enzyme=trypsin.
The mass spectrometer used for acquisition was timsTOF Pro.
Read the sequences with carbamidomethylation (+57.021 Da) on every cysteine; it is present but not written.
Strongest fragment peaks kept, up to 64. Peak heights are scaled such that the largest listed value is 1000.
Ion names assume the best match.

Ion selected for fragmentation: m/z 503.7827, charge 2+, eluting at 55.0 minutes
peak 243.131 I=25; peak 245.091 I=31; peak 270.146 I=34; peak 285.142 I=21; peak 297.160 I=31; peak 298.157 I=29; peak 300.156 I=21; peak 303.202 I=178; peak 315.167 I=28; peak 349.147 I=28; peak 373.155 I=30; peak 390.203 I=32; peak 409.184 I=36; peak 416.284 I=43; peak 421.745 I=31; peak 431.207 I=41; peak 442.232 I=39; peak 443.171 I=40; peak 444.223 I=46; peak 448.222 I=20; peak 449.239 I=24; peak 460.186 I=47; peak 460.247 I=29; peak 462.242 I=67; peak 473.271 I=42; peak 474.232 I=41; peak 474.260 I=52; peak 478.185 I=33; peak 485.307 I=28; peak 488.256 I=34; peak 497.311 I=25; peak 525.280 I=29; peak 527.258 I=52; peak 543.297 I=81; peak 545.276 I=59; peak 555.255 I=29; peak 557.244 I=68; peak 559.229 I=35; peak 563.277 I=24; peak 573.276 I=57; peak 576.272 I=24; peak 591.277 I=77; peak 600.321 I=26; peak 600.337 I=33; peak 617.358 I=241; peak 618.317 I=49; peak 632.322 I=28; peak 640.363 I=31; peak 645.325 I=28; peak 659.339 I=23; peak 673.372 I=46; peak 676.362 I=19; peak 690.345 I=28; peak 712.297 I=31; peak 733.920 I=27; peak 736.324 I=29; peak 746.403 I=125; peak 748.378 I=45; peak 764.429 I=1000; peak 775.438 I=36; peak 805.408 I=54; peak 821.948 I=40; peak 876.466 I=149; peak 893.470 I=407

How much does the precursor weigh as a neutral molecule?
In daltons, 1005.551, from (m/z − 1.00728) × 2.

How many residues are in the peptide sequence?
Residue count: 9.

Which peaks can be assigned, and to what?
303.202,y3 +VGK
416.284,y4 +I
617.358,y6 +NS
764.429,y7 +F
893.470,y8 +E
243.131,b2 +LE
390.203,b3 +F
591.277,b5 +NS
485.307,y5-H2O
600.337,y6-NH3
563.277,a5
315.167,int NSI
349.147,int FNS

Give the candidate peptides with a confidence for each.
LEFNSIVGK
Est. probability: 0.99

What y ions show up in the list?
y3, y4, y6, y7 and y8.